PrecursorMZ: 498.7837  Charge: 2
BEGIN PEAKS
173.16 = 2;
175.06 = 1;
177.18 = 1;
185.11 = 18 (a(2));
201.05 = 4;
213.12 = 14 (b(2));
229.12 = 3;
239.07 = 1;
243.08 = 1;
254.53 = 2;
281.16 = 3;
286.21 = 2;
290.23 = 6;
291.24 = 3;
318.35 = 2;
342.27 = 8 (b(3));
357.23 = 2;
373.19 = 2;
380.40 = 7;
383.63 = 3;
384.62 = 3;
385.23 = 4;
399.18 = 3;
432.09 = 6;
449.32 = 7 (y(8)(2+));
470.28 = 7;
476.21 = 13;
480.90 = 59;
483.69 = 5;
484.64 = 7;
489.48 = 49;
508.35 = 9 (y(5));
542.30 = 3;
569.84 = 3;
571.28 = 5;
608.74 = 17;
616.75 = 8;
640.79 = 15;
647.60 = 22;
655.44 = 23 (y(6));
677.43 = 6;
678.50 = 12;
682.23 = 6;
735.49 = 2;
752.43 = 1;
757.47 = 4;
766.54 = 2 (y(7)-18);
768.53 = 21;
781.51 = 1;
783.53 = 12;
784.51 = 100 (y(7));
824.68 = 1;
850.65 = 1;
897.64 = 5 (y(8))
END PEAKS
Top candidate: VIEFPNAAK[+8.0142] (very likely)
PTMs: a heavy SILAC label on K9; Precursor error: -0.3 ppm; Explained intensity: 35%; Protein's organism: Staphylococcus aureus; Neutral mass: 995.553 Da

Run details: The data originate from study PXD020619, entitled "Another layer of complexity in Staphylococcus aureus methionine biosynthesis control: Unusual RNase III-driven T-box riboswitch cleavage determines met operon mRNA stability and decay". Taxon: Staphylococcus aureus subsp. aureus str. Newman. Conditions of this sample: strain: Newman; material: cells; medium: chemically defined medium without methionine; treatment: methionine addition after methionine deprivation; dose: 10 mM methionine. Proteolysis: trypsin. Fragment tolerance: 0.5 m/z.